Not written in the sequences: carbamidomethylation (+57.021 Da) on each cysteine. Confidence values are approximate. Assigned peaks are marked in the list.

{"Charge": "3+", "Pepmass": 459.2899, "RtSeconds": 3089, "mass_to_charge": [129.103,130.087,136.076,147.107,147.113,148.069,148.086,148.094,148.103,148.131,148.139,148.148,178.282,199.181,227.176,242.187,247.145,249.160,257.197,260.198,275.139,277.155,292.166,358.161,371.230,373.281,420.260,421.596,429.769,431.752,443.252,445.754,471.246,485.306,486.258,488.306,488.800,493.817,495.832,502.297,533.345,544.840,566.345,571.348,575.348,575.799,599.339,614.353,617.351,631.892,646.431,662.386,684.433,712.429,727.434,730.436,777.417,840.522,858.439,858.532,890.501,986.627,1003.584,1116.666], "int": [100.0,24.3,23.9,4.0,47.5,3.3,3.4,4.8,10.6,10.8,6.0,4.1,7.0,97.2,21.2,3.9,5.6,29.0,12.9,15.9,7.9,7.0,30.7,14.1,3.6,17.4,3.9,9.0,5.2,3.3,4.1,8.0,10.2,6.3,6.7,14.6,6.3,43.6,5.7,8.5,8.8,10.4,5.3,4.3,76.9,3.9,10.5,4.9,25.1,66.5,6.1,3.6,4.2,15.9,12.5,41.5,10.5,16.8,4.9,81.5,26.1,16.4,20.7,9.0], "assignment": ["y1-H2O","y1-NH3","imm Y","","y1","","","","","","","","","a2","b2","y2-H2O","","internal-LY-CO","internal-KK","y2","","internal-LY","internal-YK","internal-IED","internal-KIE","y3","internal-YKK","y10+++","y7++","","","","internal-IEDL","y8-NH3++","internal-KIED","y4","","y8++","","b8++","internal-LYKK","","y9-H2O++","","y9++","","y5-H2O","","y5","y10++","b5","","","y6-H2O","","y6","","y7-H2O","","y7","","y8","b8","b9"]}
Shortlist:
1) ILYKKIEDLIK (confidence 99%)
Modified residues: none
Molecular formula: C66H114N14O17
Precursor mass error: -0.6 ppm
Share of listed intensity explained: 84%
Taxon: Homo sapiens
Order not shown by the fragments: none

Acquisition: Material from Homo sapiens was analysed. Sample details: run type: fraction series; material: purified dynactin complex from brain; treatment: BS3 crosslinking; dose: 1.5 mM BS3; time: 2 hours crosslinking at 4 °C; extract: strong cation exchange crosslink enrichment; fraction: SCX fractions 22-23. The protease used was trypsin. MS instrument: Orbitrap Fusion Lumos.